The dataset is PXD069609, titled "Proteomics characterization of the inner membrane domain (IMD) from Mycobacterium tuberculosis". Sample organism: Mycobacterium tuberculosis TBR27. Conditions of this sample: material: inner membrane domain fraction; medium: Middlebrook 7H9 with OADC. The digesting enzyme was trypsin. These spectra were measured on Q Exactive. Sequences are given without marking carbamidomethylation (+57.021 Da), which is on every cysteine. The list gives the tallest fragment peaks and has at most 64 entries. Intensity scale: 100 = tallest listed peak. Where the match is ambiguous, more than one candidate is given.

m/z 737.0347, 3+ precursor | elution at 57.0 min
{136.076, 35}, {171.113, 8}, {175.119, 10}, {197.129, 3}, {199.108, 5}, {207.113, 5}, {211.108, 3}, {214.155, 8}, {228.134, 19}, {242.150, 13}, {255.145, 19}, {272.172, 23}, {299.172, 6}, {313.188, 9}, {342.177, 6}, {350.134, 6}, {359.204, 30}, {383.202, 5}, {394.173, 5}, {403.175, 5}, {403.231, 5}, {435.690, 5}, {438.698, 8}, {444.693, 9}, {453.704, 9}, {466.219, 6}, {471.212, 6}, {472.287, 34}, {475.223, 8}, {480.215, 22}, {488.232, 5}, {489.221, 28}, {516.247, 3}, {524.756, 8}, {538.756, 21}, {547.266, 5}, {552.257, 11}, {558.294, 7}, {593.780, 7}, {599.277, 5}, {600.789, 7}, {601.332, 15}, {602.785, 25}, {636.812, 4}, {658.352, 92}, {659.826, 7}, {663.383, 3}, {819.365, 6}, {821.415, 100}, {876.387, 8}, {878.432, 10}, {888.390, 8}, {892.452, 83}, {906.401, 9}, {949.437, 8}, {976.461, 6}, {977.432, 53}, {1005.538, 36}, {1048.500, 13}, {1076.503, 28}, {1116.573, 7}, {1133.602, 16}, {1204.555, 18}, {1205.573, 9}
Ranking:
  TPERDGYSAVQLAYGEISPR (0.99)
Mods: none | Calculated mass: 2208.0811 Da | Precursor mass error: +0.5 ppm | Matched intensity: 86% | Cleavages seen: 15 of 19 | Neutral mass: 2208.082 Da
Ions assigned:
136.076,imm(Y)
171.113,a2
175.119,y1
199.108,b2
214.155,int. QL-CO
228.134,y4-NH3^2
242.150,int. QL
255.145,y2-NH3
272.172,y2
299.172,int. AVQ
313.188,int. QLA
342.177,y3-NH3
350.134,int. YGE
359.204,y3
383.202,int. PER
444.693,b8-H2O^2
453.704,b8^2
472.287,y4
480.215,b9-H2O^2
489.221,b9^2
538.756,b10^2
558.294,y10-H2O^2
593.780,b11-H2O^2
599.277,b5
601.332,y5
602.785,b11^2
658.352,y6
819.365,b7
821.415,y7
888.390,b8-H2O
892.452,y8
906.401,b8
949.437,a9
977.432,b9
1005.538,y9
1048.500,a10
1076.503,b10
1116.573,y10-NH3
1133.602,y10
1204.555,b11
1205.573,b11 isotope